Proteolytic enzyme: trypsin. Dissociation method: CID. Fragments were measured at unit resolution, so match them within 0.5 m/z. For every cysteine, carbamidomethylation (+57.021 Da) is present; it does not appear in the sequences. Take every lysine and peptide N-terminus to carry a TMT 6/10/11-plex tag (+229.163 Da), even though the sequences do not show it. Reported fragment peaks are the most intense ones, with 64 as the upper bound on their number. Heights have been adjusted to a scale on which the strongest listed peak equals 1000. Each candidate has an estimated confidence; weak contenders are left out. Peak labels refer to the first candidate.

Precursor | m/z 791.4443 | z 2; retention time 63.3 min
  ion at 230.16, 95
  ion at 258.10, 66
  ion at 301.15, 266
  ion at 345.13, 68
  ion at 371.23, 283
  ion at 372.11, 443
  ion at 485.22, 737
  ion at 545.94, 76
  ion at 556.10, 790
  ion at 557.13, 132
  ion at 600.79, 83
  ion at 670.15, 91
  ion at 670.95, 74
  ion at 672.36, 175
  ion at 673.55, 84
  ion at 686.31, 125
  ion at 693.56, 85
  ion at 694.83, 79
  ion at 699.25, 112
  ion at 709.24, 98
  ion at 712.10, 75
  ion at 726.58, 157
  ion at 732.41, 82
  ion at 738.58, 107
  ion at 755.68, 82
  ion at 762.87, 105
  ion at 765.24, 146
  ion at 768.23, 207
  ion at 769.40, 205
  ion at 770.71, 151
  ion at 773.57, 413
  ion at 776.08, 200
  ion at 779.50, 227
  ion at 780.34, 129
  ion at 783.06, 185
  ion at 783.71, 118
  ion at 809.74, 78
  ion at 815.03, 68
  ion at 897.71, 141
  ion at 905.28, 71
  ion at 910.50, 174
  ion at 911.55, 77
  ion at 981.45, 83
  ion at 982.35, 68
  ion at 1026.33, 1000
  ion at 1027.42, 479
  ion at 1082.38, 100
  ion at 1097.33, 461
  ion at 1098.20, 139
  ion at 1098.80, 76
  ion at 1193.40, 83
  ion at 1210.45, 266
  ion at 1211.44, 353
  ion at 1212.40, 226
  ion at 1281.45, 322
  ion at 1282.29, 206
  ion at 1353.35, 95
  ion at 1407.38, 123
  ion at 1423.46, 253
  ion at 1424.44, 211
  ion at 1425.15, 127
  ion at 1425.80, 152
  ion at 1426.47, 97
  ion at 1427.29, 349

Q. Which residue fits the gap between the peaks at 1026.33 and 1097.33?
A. A gap of 71.00 fits alanine (A), residue mass 71.04.

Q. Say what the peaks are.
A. y3 +PVR 371.23, y6 +ATE 672.36, y9 +PQE 1026.33, y10 +A 1097.33, y11 +L 1210.45, y12 +A 1281.45, b1 +A 301.15, b2 +A 372.11, b3 +L 485.22, b4 +A 556.10, b7 +PQE 910.50, b8 +A 981.45, b9 +T 1082.38, b10 +E 1211.44, b10-H2O or y11-NH3 1193.40, b4 isotope 557.13, y6 isotope 673.55, b7 isotope 911.55, y9 isotope 1027.42, y10 isotope 1098.20, b10 isotope 1212.40, y12 isotope 1282.29

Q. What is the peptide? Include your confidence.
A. AALAPQEATEPVR - 99%

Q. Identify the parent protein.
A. G protein-regulated inducer of neurite outgrowth 1 (Gprin1, Q3UNH4, Mus musculus), residues 821 to 833.

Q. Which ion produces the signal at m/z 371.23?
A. m/z 371.23 represents y3, namely the last 3 residues (PVR), charge 1+.

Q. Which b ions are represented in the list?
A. b1, b2, b3, b4, b7, b8, b9 and b10.

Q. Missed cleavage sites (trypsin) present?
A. Count: 0.